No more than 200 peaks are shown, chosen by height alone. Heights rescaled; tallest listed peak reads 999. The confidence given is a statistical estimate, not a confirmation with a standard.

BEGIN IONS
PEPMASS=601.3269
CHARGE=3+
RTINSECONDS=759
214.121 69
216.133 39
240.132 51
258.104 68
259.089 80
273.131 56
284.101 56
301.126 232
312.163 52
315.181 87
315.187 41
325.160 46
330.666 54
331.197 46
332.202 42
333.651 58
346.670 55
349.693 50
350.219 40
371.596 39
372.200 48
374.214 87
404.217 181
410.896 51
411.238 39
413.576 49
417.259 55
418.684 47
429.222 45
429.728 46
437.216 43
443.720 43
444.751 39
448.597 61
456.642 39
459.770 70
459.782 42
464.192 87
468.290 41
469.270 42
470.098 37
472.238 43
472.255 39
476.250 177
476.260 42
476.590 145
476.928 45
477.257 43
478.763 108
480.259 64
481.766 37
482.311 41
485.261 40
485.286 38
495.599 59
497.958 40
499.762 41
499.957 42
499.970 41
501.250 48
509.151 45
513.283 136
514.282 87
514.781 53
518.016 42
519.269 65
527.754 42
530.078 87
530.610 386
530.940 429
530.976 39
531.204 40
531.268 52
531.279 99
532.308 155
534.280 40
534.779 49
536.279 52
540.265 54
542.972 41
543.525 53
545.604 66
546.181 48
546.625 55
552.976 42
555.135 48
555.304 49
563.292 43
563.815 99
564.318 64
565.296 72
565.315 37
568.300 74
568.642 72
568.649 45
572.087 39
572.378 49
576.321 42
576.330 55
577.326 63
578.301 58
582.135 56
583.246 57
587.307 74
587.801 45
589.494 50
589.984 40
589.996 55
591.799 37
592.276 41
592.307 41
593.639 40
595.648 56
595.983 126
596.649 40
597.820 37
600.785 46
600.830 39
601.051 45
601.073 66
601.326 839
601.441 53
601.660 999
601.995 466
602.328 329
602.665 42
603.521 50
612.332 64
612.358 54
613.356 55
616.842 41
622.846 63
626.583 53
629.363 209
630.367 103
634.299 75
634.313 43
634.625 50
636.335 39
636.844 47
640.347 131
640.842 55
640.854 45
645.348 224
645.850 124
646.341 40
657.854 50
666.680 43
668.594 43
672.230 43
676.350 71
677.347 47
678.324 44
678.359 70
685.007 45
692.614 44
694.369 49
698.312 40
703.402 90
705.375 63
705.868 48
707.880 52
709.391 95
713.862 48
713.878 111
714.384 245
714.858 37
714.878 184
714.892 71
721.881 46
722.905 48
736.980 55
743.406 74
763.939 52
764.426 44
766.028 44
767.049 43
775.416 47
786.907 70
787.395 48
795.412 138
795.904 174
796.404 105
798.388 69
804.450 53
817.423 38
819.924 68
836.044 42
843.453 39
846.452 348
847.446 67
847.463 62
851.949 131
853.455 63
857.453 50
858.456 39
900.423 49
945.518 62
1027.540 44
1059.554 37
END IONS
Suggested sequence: VLYHYVAVNNPKKQE
Match probability: 0.99
Chemical formula: C83H128N22O23; Calculated mass: 1800.9523 Da; Bonds covered: 13 of 14; Organism: Mus musculus; Order not fixed by the main ion series: Q14-E15
Peak assignments: y3 (404.217) | y4 (532.308) | y5 (629.363) | y5^2+ (315.181) | y6 (743.406) | y7 (857.453) | y8^2+ (478.763) | y10^2+ (563.815) | y11^2+ (645.348) | y12^2+ (713.878) | y12^3+ (476.250) | y13^2+ (795.412) | y13^3+ (530.610) | y14^2+ (851.949) | y14^3+ (568.300) | b4 (513.283) | b5 (676.350) | b6 (775.416) | b7 (846.452) | b8 (945.518) | b9 (1059.554) | b10^2+ (587.307) | b13^2+ (763.939) | y2-NH3 (259.089) | y5-NH3 (612.332) | y10-NH3^2+ (555.304) | y11-H2O^2+ (636.335) | b10-H2O^2+ (578.301) | a4 (485.286) | precursor-NH3^3+ (595.648) | precursor^3+ (601.326) | internal YHY (464.192) | internal NPKK (468.290) | internal PKKQ (482.311) | b4 iso1 (514.282) | y13^3+ iso1 (530.940) | y10^2+ iso1 (564.318) | precursor^3+ iso1 (601.660) | precursor^3+ iso2 (601.995) | precursor^3+ iso3 (602.328) | y5 iso1 (630.367) | y11^2+ iso1 (645.850) | b5 iso1 (677.347) | y7 iso1 (858.456)

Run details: The sample was sourced from Mus musculus. Experimental condition: material: kidney; extract: endogenous peptide extract. The peptides were not produced by a protease digestion step. Data were collected on timsTOF HT.